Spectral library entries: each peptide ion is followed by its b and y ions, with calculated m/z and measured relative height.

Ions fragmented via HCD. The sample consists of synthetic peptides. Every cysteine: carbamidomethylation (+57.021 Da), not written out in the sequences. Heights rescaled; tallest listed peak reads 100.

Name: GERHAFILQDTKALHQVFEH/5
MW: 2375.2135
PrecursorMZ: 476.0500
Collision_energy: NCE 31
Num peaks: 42
156.077 100 y1
187.071 1 b2
216.598 1 y3(2+)
240.619 9 b4(2+)
266.129 4 y6(3+)
276.138 14 b5(2+)
285.119 14 y2
330.161 2 y5(2+)
343.172 8 b3
349.672 39 b6(2+)
370.201 2 y9(3+)
398.690 40 y6(2+)
403.884 20 y10(3+)
406.214 40 b7(2+)
432.188 25 y3
455.233 6 y7(2+)
462.756 23 b8(2+)
480.231 18 b4
489.928 3 b13(3+)
490.751 21 y8(2+)
522.607 7 y13(3+)
526.785 9 b9(2+)
531.256 16 y4
551.268 14 b5
554.799 8 y9(2+)
573.309 3 b15(3+)
584.299 17 b10(2+)
605.322 5 y10(2+)
615.995 2 b16(3+)
659.315 11 y5
662.836 6 y11(2+)
698.337 22 b6
726.865 4 y12(2+)
734.389 5 b13(2+)
783.407 10 y13(2+)
790.931 2 b14(2+)
796.374 10 y6
811.421 20 b7
909.458 2 y7
924.505 7 b8
980.495 2 y8
1167.591 2 b10

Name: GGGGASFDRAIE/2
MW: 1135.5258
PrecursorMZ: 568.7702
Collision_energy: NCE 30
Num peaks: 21
115.050 7 b2
148.060 40 y1
172.072 9 b3
229.093 22 b4
261.145 11 y2
300.130 24 b5
387.162 5 b6
403.183 7 b9(2+)
419.209 2 y7(2+)
438.702 8 b10(2+)
488.283 9 y4
495.244 2 b11(2+)
603.310 24 y5
750.378 46 y6
805.359 8 b9
837.410 100 y7
876.396 36 b10
908.447 21 y8
965.469 9 y9
989.480 17 b11
1022.490 4 y10

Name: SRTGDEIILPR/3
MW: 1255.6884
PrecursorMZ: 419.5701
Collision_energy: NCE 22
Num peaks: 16
175.119 4 y1
193.132 2 y3(2+)
244.140 1 b2
249.674 10 y4(2+)
272.172 29 y2
306.216 4 y5(2+)
323.643 7 b6(2+)
380.185 7 b7(2+)
385.256 55 y3
436.727 3 b8(2+)
498.340 100 y4
517.237 10 b5
611.424 6 y5
646.279 82 b6
759.363 39 b7
872.447 6 b8

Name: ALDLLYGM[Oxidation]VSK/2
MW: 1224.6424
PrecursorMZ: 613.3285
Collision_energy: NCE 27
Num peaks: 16
147.113 4 y1
185.128 31 b2
234.145 9 y2
300.155 79 b3
333.213 5 y3
407.212 2 y7(2+)
413.239 43 b4
463.754 1 y8(2+)
480.249 3 y4
526.324 13 b5
537.270 41 y5
689.387 3 b6
700.333 100 y6
813.417 55 y7
926.502 20 y8
1041.529 50 y9

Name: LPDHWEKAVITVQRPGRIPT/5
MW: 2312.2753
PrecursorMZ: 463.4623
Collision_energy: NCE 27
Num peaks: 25
120.066 6 y1
211.144 5 b2
217.118 3 y2
375.556 1 y10(3+)
398.743 1 y7(2+)
446.273 1 y12(3+)
453.727 1 b7(2+)
462.772 25 y8(2+)
463.922 2 b12(3+)
489.246 5 b8(2+)
512.307 35 y9(2+)
512.651 3 y14(3+)
538.780 11 b9(2+)
555.665 1 y15(3+)
562.830 100 y10(2+)
595.322 1 b10(2+)
617.691 9 y16(3+)
619.372 45 y11(2+)
640.378 5 y6
663.378 11 y17(3+)
668.907 18 y12(2+)
701.720 10 y18(3+)
704.425 20 y13(2+)
768.473 3 y14(2+)
832.994 2 y15(2+)

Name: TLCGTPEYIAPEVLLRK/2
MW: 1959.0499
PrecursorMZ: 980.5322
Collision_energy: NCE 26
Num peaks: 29
147.113 2 y1
215.139 4 b2
303.214 2 y2
375.170 5 b3
416.298 2 y3
432.191 3 b4
529.382 5 y4
533.239 10 b5
601.369 1 y10(2+)
628.450 2 y5
714.417 38 y12(2+)
759.334 2 b7
764.940 6 y13(2+)
793.451 4 y14(2+)
854.546 31 y7
873.466 38 y15(2+)
907.479 2 b16(2+)
922.398 3 b8
925.583 35 y8
930.008 3 y16(2+)
1035.482 3 b9
1038.667 17 y9
1106.519 2 b10
1201.730 14 y10
1330.773 4 y11
1427.826 100 y12
1528.873 3 y13
1585.895 12 y14
1745.925 3 y15

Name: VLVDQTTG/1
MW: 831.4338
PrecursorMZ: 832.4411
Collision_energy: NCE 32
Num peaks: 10
177.087 9 y2
213.160 100 b2
278.135 16 y3
312.228 21 b3
406.193 9 y4
427.255 25 b4
521.220 3 y5
555.314 13 b5
656.361 11 b6
757.409 2 b7

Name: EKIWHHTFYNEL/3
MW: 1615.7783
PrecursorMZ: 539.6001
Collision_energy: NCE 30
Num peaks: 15
132.102 82 y1
258.145 9 b2
261.145 3 y2
371.229 22 b3
416.217 2 b6(2+)
466.741 8 b7(2+)
557.308 6 b4
621.806 32 b9(2+)
678.828 100 b10(2+)
680.328 6 y10(2+)
694.367 12 b5
743.349 58 b11(2+)
831.426 8 b6
932.474 6 b7
1079.542 6 b8

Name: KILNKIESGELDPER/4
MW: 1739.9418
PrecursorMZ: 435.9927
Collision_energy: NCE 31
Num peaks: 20
175.119 23 y1
201.111 34 y3(2+)
242.186 3 b2
258.624 3 y4(2+)
304.162 15 y2
355.270 4 b3
401.214 100 y3
420.271 1 b7(2+)
469.313 3 b4
492.298 4 b9(2+)
516.241 9 y4
556.819 22 b10(2+)
597.408 2 b5
613.361 4 b11(2+)
629.325 2 y5
670.875 2 b12(2+)
710.492 2 b6
758.368 3 y6
839.535 2 b7
1112.631 2 b10

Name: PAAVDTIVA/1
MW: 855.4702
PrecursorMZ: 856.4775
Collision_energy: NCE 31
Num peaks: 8
169.097 25 b2
189.123 3 y2
240.134 100 b3
339.203 67 b4
454.230 82 b5
555.277 58 b6
668.361 28 b7
767.430 9 b8

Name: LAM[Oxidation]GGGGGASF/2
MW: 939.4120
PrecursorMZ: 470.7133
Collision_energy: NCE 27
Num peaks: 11
166.086 100 y1
185.128 7 b2
253.118 64 y2
332.164 8 b3
389.185 2 b4
446.207 3 b5
503.228 2 b6
560.250 3 b7
617.271 18 b8
688.308 24 b9
775.340 10 b10

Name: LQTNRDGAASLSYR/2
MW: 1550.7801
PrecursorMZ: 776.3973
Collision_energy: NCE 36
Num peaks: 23
175.119 59 y1
242.150 45 b2
338.182 9 y2
343.198 3 b3
425.214 17 y3
507.752 4 b10(2+)
538.298 9 y4
548.281 3 y10(2+)
605.302 14 y11(2+)
607.810 3 b12(2+)
613.342 12 b5
625.330 14 y5
655.826 10 y12(2+)
696.367 23 y6
728.369 52 b6
767.405 62 y7
824.426 100 y8
927.464 19 b9
939.453 45 y9
1014.496 20 b10
1127.580 15 b11
1214.612 18 b12
1377.676 9 b13

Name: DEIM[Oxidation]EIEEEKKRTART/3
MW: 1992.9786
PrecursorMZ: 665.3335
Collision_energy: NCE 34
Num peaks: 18
120.066 3 y1
245.077 100 b2
302.680 1 y5(2+)
347.204 2 y3
358.161 20 b3
366.727 2 y6(2+)
430.775 13 y7(2+)
448.251 5 y4
495.296 15 y8(2+)
505.196 6 b4
559.817 23 y9(2+)
624.339 50 y10(2+)
634.239 2 b5
680.881 62 y11(2+)
745.402 87 y12(2+)
818.920 43 y13(2+)
824.398 1 b13(2+)
875.462 8 y14(2+)

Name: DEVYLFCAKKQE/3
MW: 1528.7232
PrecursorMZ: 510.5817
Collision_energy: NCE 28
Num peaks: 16
148.060 6 y1
245.077 70 b2
276.119 3 y2
344.145 10 b3
382.192 5 y6(2+)
404.214 5 y3
455.726 30 y7(2+)
512.268 40 y8(2+)
532.309 3 y4
593.800 100 y9(2+)
603.346 6 y5
643.334 69 y10(2+)
707.855 1 y11(2+)
763.377 12 y6
910.445 12 y7
1023.529 4 y8